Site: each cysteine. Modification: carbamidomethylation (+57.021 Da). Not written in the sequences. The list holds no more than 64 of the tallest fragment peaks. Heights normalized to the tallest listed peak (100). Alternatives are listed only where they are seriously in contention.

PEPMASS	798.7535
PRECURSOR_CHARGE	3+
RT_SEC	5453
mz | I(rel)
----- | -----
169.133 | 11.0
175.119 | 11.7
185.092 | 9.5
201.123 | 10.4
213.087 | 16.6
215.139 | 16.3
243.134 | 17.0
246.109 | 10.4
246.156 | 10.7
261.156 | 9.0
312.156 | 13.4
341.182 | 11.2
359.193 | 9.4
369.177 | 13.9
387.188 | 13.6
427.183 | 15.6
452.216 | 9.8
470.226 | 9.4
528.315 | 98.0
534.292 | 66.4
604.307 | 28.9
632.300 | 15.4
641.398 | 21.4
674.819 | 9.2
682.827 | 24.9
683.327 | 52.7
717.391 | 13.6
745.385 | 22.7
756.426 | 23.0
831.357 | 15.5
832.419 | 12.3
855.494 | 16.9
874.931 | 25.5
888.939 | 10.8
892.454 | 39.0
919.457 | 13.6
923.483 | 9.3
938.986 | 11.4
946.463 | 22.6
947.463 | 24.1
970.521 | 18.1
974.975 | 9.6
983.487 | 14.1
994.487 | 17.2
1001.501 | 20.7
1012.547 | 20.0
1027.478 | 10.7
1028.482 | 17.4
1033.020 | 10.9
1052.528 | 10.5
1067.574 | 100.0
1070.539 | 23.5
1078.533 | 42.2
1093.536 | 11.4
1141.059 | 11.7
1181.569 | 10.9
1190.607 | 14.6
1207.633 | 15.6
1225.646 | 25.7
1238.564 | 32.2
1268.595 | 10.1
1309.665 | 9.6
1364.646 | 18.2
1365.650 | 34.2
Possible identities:
1. IEGSITGPSVEVGTPDVDIPGLGGK (0.99)
Mods: none | Formula: C104H172N26O38 | Error: +2.5 ppm | Explained intensity: 46% | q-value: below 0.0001 | Order not shown by the fragments: I1-E2, G3-S4, I5-E11, G13-T14, P20-L22, G23-K25
Annotated peaks:
y3 261.156
y6 528.315
y7 641.398
y8 756.426
y9 855.494
y10 970.521
y11 1067.574
y11(2+) 534.292
y13 1225.646
b2 243.134
b4 387.188
b11 1070.539
y13-H2O 1207.633
y20-H2O(2+) 938.986
b4-H2O 369.177
b10-H2O 923.483
b11-H2O 1052.528
b14-H2O 1309.665
a2 215.139
a4 359.193
int PS 185.092
int SI 201.123
int PD 213.087
int PDV 312.156
int GPSV 341.182
int PDVD 427.183
Probably mixed in: ESGPTLDMPVPSSFNDITQEAR, charge 3, m/z 797.71; its peaks: y1 175.119, y2 246.156, y5 604.307, y6 717.391, b8 831.357, y7 832.419, y8 946.463, b10 1027.478, y9 1093.536, y12 1364.646

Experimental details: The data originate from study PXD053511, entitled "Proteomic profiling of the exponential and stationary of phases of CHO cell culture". organism=Cricetulus griseus. Digestion protease: trypsin. Instrument: Orbitrap Eclipse (fragmentation by HCD).